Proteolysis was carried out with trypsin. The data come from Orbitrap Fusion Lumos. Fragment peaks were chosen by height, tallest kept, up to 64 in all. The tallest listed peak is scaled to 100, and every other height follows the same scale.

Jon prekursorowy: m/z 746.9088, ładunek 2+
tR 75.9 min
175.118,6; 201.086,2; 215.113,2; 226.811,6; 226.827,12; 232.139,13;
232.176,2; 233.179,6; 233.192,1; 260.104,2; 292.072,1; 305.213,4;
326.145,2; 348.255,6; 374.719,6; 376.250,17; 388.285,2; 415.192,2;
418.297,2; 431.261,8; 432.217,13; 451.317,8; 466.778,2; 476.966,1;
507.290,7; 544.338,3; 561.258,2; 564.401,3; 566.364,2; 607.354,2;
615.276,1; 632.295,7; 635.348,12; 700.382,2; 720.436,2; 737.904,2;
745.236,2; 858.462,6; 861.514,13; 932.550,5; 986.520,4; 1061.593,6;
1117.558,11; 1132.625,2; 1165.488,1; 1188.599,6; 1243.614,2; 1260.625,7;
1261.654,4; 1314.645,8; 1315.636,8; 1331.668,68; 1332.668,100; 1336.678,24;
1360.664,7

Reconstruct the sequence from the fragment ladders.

The precursor m/z of 746.9088 at charge 2+ translates to a neutral mass of 1491.803 Da.

y ions, from the C-terminus, starting at water plus a proton (19.018):
y1 175.118: +156.100 = R
y2 232.139: +57.021 = G
y4 432.217: +200.078 = a mass that would fit A + E, or C + P
y5 561.258: +129.041 = E
y6 632.295: +71.037 = A
y8 858.462: +226.167 = a gap consistent with L/I + L/I
y9 986.520: +128.058 = Q
y10 1117.558: +131.038 = M
From the last y ion to the whole peptide (MH+): 375.25 = A with the terminal +304.21

b ladder, starting at 1.007 for a proton, read from the N-terminus:
b1 376.250: +375.243 = A with the terminal +304.21
b2 507.290: +131.040 = M
b3 635.348: +128.058 = Q
b5 861.514: +226.166 = a gap consistent with L/I + L/I
b6 932.550: +71.036 = A
b7 1061.593: +129.043 = E
b8 1132.625: +71.032 = A
Spacing between the final b ion and MH+ minus water: 342.17 = a mass that would fit R + W

Across the two ladders, b 1132.625 to the complement of y 232.139: 129.05 = E

These singly charged ions give only part of the sequence: [+304.2071]-AMQ[gap 226.166]AEAEGR.

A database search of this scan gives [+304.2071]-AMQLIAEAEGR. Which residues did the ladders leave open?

226.166 = LI (calculated 226.168)
The peptide's calculated mass is 1491.804 Da.

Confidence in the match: 99%
Fragment ions:
- b1, 376.25
- y4, 432.22
- y2, 232.14
- b5, 861.51
- b3, 635.35
- y10, 1117.56
- b2, 507.29
- y6, 632.30
- y8, 858.46
- y1, 175.12
- a1, 348.26
- b7, 1061.59
- b6, 932.55
- y9, 986.52
- intact tag, 305.21
- y5, 561.26
- parent-H2O++, 737.90
- b8, 1132.63
- y4-NH3, 415.19
- a3, 607.35
- y2-NH3, 215.11
- y6-NH3, 615.28